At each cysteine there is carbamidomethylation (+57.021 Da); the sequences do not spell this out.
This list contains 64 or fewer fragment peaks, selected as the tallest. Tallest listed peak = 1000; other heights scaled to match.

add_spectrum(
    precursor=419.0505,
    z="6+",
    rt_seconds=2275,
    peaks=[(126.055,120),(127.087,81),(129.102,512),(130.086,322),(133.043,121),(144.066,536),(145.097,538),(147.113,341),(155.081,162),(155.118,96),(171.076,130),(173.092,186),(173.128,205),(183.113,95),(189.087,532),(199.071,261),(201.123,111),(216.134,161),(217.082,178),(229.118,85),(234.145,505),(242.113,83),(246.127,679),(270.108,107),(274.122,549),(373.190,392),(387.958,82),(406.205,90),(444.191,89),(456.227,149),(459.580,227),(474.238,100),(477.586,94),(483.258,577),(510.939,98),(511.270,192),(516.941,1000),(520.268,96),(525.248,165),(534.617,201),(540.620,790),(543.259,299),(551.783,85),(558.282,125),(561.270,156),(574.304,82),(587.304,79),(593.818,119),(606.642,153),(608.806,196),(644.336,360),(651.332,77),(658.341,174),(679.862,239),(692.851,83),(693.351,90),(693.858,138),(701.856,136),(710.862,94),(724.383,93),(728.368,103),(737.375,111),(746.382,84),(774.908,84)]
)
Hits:
1) CLVTSLDTATAGHGRRTQHNVSK	secure, 99%
Formula: C102H173N37O35S | Monoisotopic mass: 2508.2616 Da | Precursor mass error: -0.9 ppm | Source protein: Kinesin-like protein KIF20B isoform X1 (LOC113499871, A0A7E5W7P1) | Residues: 81-103 | Residues whose order the peaks leave open: C1-L2, L6-D7, G12-V21
Peaks accounted for:
y1 147.11
y2 234.15
y12^3+ 459.58
y13^2+ 724.38
y13^3+ 483.26
y14^2+ 774.91
y14^3+ 516.94
y15^3+ 540.62
y16^3+ 574.30
b2 274.12
b3 373.19
b4 474.24
b5 561.27
y1-18 129.10
y1-17 130.09
y2-18 216.13
y12-18^2+ 679.86
b4-18 456.23
b5-18 543.26
a1 133.04
a2 246.13
int(TA-28) 145.10
int(TA-18) 155.08
int(TS-18) 171.08
int(TA) 173.09
int(VT-28) 173.13
int(VT-18) 183.11
int(TS) 189.09
int(DT-18) 199.07
int(VT) 201.12
int(DT) 217.08
int(LD) 229.12

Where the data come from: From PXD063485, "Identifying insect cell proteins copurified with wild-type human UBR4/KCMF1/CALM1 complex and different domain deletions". The sample under study is from Trichoplusia ni. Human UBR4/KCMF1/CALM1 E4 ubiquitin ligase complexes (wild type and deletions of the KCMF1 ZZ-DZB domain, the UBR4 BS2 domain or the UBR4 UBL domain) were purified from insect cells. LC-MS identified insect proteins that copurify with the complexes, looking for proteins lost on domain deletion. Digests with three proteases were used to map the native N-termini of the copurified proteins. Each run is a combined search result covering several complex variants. Sample details: strain: High Five cells; material: purified recombinant human UBR4/KCMF1/CALM1 complex with copurified insect proteins; extract: HisTrap affinity and size-exclusion purification. The protein sample was treated with trypsin for digestion. Instrument: Orbitrap Exploris 480, HCD.